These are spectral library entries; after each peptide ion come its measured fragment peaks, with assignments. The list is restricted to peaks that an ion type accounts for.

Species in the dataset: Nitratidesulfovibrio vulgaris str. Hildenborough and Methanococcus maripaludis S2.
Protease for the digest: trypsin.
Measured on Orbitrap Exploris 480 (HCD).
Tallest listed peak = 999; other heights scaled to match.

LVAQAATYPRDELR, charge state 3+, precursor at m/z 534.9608
BEGIN PEAKS
(695.860;999) (y12²⁺)
(185.166;299) (a2)
(596.312;231) (y10²⁺)
(660.341;184) (y11²⁺)
(745.395;146) (y13²⁺)
(213.161;122) (b2)
(288.204;102) (y2)
(560.793;94) (y9²⁺)
(651.831;52) (y11-NH3²⁺)
(200.104;51) (int AQ)
(175.120;42) (y1)
(768.403;40) (y6-NH3)
(417.249;37) (y3)
(525.275;30) (y8²⁺)
(271.142;25) (int AQA)
(1174.600;20) (y10-NH3)
(474.749;16) (y7²⁺)
(931.475;15) (y7-NH3)
(651.336;15) (y11-H2O²⁺)
(393.219;14) (y6²⁺)
(136.076;13) (imm. Y)
(686.851;12) (y12-H2O²⁺)
END PEAKS
Certainty: 99%

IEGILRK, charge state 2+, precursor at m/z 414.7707
BEGIN PEAKS
(586.406;999) (y5)
(715.449;668) (y6)
(215.140;504) (a2)
(243.135;217) (b2)
(129.103;160) (y1-H2O)
(349.223;124) (y6-H2O²⁺)
(147.113;94) (y1)
(358.228;91) (y6²⁺)
(300.156;64) (b3)
(225.124;61) (b2-H2O)
(697.436;60) (y6-H2O)
(293.706;55) (y5²⁺)
END PEAKS
Certainty: 95%